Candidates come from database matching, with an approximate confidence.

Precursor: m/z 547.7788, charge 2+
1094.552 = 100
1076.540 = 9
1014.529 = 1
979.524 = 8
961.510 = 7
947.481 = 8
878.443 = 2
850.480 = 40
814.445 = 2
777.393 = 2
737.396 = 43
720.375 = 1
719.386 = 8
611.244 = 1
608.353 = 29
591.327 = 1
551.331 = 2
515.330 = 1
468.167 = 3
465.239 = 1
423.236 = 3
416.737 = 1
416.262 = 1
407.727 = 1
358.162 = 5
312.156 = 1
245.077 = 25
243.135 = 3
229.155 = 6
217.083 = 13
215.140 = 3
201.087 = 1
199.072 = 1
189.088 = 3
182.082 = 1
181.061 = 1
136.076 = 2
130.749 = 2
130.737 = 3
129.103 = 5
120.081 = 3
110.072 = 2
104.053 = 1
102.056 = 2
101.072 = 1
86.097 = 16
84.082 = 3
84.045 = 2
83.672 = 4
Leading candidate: DEIEGKRTF, firm
Molecular formula: C47H75N13O17
Precursor error: +2.4 ppm
Explained intensity: 83%
Protein: Lysine-specific demethylase 2A (KDM2A, Q9Y2K7)
Order not fixed by the main ion series: R7-T8
What each peak is:
423.236,y3
551.331,y4
608.353,y5
737.396,y6
850.480,y7
979.524,y8
245.077,b2
358.162,b3
465.239,b8++
591.327,y5-NH3
719.386,y6-H2O
720.375,y6-NH3
416.737,y7-H2O++
961.510,y8-H2O
217.083,a2
1094.552,precursor
215.140,internal EI-CO
243.135,internal EI
84.045,imm(E-H2O)
84.082,imm(K-NH3)
86.097,imm(L/I)
102.056,imm(E)
120.081,imm(F)

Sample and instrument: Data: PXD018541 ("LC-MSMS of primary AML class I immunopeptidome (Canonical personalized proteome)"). Source species: Homo sapiens. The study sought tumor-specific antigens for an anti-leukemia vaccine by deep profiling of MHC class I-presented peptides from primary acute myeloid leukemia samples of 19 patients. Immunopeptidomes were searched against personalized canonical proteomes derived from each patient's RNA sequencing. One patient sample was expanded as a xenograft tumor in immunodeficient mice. The sample: material: xenograft tumor from NSG mouse; clinical group: acute myeloid leukemia; extract: MHC class I peptides. Keep in mind that nobody digested this sample with a protease before measuring it. The peptides were measured on Q Exactive HF.